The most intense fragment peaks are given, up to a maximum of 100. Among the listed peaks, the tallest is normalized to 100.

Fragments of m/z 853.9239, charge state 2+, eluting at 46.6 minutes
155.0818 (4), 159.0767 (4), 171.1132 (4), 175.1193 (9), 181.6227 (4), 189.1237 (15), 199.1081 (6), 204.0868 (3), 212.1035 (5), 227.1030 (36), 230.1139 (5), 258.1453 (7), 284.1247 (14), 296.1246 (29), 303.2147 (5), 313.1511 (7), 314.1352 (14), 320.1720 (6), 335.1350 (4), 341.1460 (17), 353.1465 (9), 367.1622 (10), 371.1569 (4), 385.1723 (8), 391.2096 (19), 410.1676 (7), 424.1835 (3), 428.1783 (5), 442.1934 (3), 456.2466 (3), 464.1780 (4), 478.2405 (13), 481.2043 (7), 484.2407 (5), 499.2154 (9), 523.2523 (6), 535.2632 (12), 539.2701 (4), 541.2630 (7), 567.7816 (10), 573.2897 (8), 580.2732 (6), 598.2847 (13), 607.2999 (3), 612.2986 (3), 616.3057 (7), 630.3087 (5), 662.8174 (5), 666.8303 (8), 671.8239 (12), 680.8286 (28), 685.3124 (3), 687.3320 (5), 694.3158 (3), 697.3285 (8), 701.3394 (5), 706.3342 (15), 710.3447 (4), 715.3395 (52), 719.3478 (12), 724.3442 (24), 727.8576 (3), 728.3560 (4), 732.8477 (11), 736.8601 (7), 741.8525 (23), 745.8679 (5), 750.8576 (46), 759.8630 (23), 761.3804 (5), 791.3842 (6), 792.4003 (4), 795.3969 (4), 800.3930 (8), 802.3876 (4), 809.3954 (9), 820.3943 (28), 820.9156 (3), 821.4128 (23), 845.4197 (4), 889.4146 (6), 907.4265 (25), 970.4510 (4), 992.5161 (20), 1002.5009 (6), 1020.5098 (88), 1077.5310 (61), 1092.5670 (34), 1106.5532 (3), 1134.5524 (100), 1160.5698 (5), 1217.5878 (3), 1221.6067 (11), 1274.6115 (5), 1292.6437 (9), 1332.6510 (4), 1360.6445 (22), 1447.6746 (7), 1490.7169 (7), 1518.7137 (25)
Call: RYASGPSTSLGGPESAVA (high)
PTMs: none
Monoisotopic mass: 1705.8271 Da
Precursor error: +3.6 ppm
Share of listed intensity explained: 73%
Cleavages seen: 15 of 17
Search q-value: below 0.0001
Observed mass: 1705.833 Da
Residues whose order the peaks leave open: R1-Y2, P6-S7
Assignments:
int GP	155.0818
int AS	159.0767
y(2)-H2O	171.1132
y(2)	189.1237
int PE-CO	199.1081
int GGP	212.1035
int PE	227.1030
int SLG	258.1453
int GPE	284.1247
int PES-H2O	296.1246
int ASGP	313.1511
int PES	314.1352
b(2)	320.1720
int GGPE	341.1460
int GPES	371.1569
int PESA	385.1723
b(3)	391.2096
b(4)	478.2405
int PESAV	484.2407
b(5)	535.2632
b(11)++	539.2701
b(12)++	567.7816
y(6)	573.2897
b(13)-H2O++	607.2999
y(7)-H2O	612.2986
b(13)++	616.3057
y(7)	630.3087
b(14)-H2O++	671.8239
b(14)++	680.8286
y(8)	687.3320
b(7)-H2O	701.3394
b(15)-H2O++	715.3395
b(7)	719.3478
b(15)++	724.3442
b(16)-H2O++	750.8576
b(16)++	759.8630
a(8)	792.4003
b(17)-H2O++	800.3930
b(8)-H2O	802.3876
b(17)++	809.3954
b(8)	820.3943
b(9)-H2O	889.4146
b(9)	907.4265
a(10)	992.5161
b(10)-H2O	1002.5009
b(10)	1020.5098
b(11)	1077.5310
a(12)	1106.5532
b(12)	1134.5524
a(14)	1332.6510
b(14)	1360.6445
b(15)	1447.6746
a(16)	1490.7169
b(16)	1518.7137

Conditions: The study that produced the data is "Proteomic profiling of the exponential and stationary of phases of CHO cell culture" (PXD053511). The specimen is from Cricetulus griseus. Enzyme used for proteolysis: trypsin. Spectra from Orbitrap Eclipse, fragmentation method HCD.